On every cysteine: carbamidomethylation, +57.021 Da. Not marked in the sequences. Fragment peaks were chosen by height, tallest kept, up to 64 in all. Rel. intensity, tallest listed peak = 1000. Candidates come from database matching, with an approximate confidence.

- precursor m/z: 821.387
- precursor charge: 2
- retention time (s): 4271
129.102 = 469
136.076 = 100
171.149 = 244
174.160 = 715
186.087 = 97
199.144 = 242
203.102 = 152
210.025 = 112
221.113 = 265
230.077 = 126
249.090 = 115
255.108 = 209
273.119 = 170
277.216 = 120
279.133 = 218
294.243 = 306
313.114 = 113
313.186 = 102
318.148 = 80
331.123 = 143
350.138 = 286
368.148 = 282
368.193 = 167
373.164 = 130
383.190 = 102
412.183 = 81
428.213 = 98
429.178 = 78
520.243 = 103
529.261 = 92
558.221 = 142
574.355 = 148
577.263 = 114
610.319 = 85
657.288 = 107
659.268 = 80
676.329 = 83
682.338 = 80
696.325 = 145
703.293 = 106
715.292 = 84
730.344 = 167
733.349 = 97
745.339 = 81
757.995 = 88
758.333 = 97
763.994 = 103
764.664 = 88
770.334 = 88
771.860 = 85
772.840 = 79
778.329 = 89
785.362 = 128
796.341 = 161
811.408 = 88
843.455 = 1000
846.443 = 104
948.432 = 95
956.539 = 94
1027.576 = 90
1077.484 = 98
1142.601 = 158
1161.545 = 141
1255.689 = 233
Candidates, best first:
1. VVNDTFGIEEGLM(ox)TT | firm, 99%
Modifications: oxidation on M13 | Formula: C70H112N16O27S | Theoretical neutral mass: 1640.7604 Da | Matched intensity: 29% | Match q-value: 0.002 | From protein: Glyceraldehyde-3-phosphate dehydrogenase (TDH3, Q5ADM7) | Position in protein: 162-176 | Taxon: Candida albicans | Neutral mass: 1640.759 Da | Peptide ends: one end was not made by the enzyme
Assigned peaks: 171.15 [a2], 199.14 [b2], 203.10 [y2-H2O], 221.11 [y2], 313.11 [int NDT-H2O], 313.19 [b3], 318.15 [int GLM(ox)], 331.12 [int NDT], 350.14 [y3-H2O], 368.15 [y3], 428.21 [b4], 520.24 [y5-H2O], 529.26 [b5], 676.33 [b6], 733.35 [b7], 778.33 [y7-H2O], 796.34 [y7], 846.44 [b8], 948.43 [y9-H2O], 1161.55 [b11]

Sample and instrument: Species sampled: Candida albicans. Biofilm EVs (20 µg protein) lysed in SDS with sonication, TCA precipitated, SP3 bead cleanup, DTT/IAA, Trypsin/Lys-C digestion; nanoLC (PepMap C18) coupled to Q Exactive, data-dependent MS/MS, Mascot search against Swiss-Prot Fungi. Protease for the digest: trypsin. Measurements were performed with Q Exactive HF as the instrument.